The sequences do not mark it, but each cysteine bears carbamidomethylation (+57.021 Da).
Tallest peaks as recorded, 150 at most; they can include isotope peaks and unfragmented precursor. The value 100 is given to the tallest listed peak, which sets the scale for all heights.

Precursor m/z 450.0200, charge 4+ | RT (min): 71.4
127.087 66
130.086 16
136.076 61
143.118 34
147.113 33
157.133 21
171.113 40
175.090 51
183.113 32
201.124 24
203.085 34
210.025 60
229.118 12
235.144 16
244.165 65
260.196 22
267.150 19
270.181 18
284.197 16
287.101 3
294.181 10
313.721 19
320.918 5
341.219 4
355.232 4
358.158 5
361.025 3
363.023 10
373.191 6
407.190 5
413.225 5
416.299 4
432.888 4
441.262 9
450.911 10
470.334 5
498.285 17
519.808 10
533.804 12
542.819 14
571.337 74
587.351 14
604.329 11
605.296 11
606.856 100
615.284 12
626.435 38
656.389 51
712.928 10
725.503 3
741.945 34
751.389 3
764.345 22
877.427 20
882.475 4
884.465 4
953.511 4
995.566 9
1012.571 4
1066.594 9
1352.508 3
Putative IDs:
* AMIGLVAGGGRTDKPLLK	0.90
Elemental formula: C79H141N23O22S | Monoisotopic mass: 1796.0342 Da | Error: +9.3 ppm | Explained intensity: 31% | Cleavages seen: 7 of 17 | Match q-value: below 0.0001 | Organism: Caenorhabditis elegans | Observed mass: 1796.051 Da | Order not shown by the fragments: A1-M2, I3-G4, L5-V6, G8-K14, P15-L16
Annotated peaks:
y12 2+	606.856
y11 2+	571.337
a2	175.090
b2	203.085
y1	147.113
y2	260.196
internal GLV	270.181
y1-NH3	130.086
internal IGL	284.197
y14 2+	712.928
b4	373.191
y4	470.334
internal GLVA	341.219

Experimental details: Source organism: Caenorhabditis elegans. Enzyme: trypsin. Instrument of acquisition: Q Exactive.